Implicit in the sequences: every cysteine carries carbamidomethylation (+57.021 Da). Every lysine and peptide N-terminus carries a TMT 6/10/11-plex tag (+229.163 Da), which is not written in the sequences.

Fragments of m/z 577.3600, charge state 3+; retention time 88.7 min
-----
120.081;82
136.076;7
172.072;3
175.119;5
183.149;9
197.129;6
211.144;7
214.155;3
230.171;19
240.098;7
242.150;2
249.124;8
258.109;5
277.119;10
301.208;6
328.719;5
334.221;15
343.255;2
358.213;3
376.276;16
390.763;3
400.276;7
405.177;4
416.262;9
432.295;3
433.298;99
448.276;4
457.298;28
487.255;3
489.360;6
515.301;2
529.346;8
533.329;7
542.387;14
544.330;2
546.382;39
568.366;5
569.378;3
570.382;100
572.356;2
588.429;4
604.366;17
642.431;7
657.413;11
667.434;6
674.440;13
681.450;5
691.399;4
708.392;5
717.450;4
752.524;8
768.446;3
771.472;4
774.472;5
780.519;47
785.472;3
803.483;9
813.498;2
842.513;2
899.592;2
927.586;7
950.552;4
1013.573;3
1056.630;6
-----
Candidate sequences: {"AVGLPLFEQIGK": "high"}
Chemical formula: C76[13C]8H138N16[15N]2O20 | Calculated monoisotopic mass: 1729.0544 Da | Mass error: +2.2 ppm | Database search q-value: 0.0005
Fragment annotation: 120.08 [imm F], 183.15 [int. LP-CO], 211.14 [int. LP], 214.16 [int. QI-CO], 230.17 [whole tag], 240.10 [int. EQ-H2O], 242.15 [int. QI], 249.12 [int. FE-CO], 258.11 [int. EQ], 277.12 [int. FE], 301.21 [b1], 358.21 [int. PLF], 376.28 [y1], 400.28 [b2], 405.18 [int. FEQ], 433.30 [y2], 457.30 [b3], 487.26 [int. PLFE], 542.39 [a4], 546.38 [y3], 570.38 [b4], 657.41 [y4-NH3], 667.43 [b5], 674.44 [y4], 752.52 [a6], 780.52 [b6], 785.47 [y5-H2O], 803.48 [y5], 899.59 [a7], 927.59 [b7], 950.55 [y6], 1056.63 [b8]
Probably mixed in: VGFAIGNAELIGALR [z=3] - 175.12 [y1], 416.26 [y4], 529.35 [y5], 533.33 [b3], 604.37 [b4], 642.43 [y6], 717.45 [b5], 771.47 [y7], 774.47 [b6], 842.51 [y8], 1013.57 [y10]

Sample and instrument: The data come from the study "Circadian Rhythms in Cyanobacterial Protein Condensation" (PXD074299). The origin of the sample is Synechococcus elongatus PCC 7942 = FACHB-805. Recorded for this sample: strain: PCC 7942; time: dusk; extract: insoluble pellet fraction. Proteins were digested with trypsin. The mass spectrometer used was Orbitrap Fusion Lumos, with HCD as the fragmentation method.